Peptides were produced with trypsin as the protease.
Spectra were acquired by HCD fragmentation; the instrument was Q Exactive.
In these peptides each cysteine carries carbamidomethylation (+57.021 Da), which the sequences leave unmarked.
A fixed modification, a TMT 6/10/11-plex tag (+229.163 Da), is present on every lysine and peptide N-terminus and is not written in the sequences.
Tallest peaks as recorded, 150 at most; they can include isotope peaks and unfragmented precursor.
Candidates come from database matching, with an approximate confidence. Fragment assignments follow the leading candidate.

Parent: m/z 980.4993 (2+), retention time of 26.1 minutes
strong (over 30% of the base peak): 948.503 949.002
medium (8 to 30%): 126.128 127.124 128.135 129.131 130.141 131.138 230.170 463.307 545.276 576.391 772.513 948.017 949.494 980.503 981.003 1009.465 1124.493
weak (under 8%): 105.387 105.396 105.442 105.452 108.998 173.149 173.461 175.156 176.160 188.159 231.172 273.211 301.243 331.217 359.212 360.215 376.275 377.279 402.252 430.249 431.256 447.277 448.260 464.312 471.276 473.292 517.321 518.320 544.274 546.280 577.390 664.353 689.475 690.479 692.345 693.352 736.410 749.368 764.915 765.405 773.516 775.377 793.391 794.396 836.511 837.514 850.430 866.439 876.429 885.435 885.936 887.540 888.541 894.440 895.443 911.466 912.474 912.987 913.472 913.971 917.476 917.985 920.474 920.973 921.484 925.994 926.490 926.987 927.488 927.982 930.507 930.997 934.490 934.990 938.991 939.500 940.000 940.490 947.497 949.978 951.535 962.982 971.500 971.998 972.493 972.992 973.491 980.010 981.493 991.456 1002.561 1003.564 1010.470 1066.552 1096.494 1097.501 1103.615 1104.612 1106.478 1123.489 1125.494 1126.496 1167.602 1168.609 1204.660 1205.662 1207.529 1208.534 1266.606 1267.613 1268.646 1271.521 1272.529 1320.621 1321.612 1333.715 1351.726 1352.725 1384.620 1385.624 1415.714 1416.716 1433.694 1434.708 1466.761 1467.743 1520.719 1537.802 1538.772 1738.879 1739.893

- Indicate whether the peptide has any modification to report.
  Yes, it carries oxidation on M9.

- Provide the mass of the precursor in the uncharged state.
  Using (m/z − 1.00728) × 2, the mass is 1958.984 Da.

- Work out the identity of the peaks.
  376.275 (y1); 463.307 (y2); 576.391 (y3); 689.475 (y4); 836.511 (y5); 951.535 (y6); 1167.602 (y8); 1415.714 (y10); 359.212 (b1); 430.249 (b2); 545.276 (b3); 692.345 (b4); 793.391 (b5); 894.440 (b6); 1009.465 (b7); 1124.493 (b8); 1271.521 (b9); 1384.620 (b10); 772.513 (y5-CH4SO); 887.540 (y6-CH4SO); 1002.561 (y7-CH4SO); 1103.615 (y8-CH4SO); 1204.660 (y9-CH4SO); 1351.726 (y10-CH4SO); 1466.761 (y11-CH4SO); 775.377 (b5-H2O); 876.429 (b6-H2O); 991.456 (b7-H2O); 1106.478 (b8-H2O); 1207.529 (b9-CH4SO); 1320.621 (b10-CH4SO); 1433.694 (b11-CH4SO); 1520.719 (b12-CH4SO); 331.217 (a1); 402.252 (a2); 664.353 (a4); 866.439 (a6); 1096.494 (a8); 948.503 (p-CH4SO²⁺); 971.500 (p-H2O²⁺); 980.503 (p²⁺); 230.170 (cleaved tag); 126.128 (tag reporter); 127.124 (tag reporter); 128.135 (tag reporter); 129.131 (tag reporter); 130.141 (tag reporter); 131.138 (tag reporter); 231.172 (cleaved tag M+1); 360.215 (b1 M+1); 377.279 (y1 M+1); 431.256 (b2 M+1); 464.312 (y2 M+1); 546.280 (b3 M+1); 577.390 (y3 M+1); 690.479 (y4 M+1); 693.352 (b4 M+1); 773.516 (y5-CH4SO M+1); 794.396 (b5 M+1); 837.514 (y5 M+1); 888.541 (y6-CH4SO M+1); 895.443 (b6 M+1); 949.002 (p-CH4SO²⁺ M+1); 971.998 (p-H2O²⁺ M+1); 972.493 (p-H2O²⁺ M+2); 981.003 (p²⁺ M+1); 1003.564 (y7-CH4SO M+1); 1010.470 (b7 M+1); 1097.501 (a8 M+1); 1104.612 (y8-CH4SO M+1); 1125.494 (b8 M+1); 1126.496 (b8 M+2); 1168.609 (y8 M+1); 1205.662 (y9-CH4SO M+1); 1208.534 (b9-CH4SO M+1); 1272.529 (b9 M+1); 1352.725 (y10-CH4SO M+1); 1385.624 (b10 M+1); 1416.716 (y10 M+1); 1434.708 (b11-CH4SO M+1)

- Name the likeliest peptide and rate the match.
  EADFTTDDM[+15.9949]ILSK
Est. probability: 0.99

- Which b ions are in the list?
  b1, b2, b3, b4, b5, b6, b7, b8, b9 and b10.

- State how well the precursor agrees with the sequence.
  Calculated m/z: 980.5029; error: -3.7 ppm.

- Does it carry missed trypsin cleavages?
  The peptide contains none.

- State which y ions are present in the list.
  y1, y2, y3, y4, y5, y6, y8 and y10.